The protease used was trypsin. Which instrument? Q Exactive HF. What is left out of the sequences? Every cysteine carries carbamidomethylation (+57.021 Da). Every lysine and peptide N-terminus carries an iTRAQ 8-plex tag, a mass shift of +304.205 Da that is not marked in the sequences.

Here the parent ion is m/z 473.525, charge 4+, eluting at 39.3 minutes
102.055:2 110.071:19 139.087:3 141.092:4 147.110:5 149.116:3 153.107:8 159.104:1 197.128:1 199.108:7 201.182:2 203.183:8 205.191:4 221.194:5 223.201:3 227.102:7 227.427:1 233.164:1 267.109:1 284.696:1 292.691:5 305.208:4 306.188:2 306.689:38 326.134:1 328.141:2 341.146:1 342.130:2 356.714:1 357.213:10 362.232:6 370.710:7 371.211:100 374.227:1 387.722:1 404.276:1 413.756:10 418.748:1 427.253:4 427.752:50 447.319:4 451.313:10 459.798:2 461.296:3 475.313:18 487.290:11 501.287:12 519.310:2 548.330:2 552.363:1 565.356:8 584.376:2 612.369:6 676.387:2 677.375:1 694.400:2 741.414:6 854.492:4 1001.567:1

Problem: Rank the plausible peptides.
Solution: {"GIHELFVPENK": "99%"}

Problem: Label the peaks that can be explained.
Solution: 102.055: imm E; 110.071: imm H; 197.128: VP internal; 199.108: PE-CO internal; 227.102: PE internal; 267.109: HE internal; 305.208: whole tag; 306.689: b3 2+; 362.232: b1; 371.211: b4 2+; 387.722: y4-NH3 2+; 418.748: b5-H2O 2+; 427.752: b5 2+; 447.319: a2; 451.313: y1; 475.313: b2; 501.287: b6 2+; 548.330: y2-NH3; 565.356: y2; 584.376: a3; 612.369: b3; 676.387: y3-H2O; 677.375: y3-NH3; 694.400: y3; 741.414: b4; 854.492: b5; 1001.567: b6

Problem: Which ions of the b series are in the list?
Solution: b1, b2, b3, b4, b5 and b6.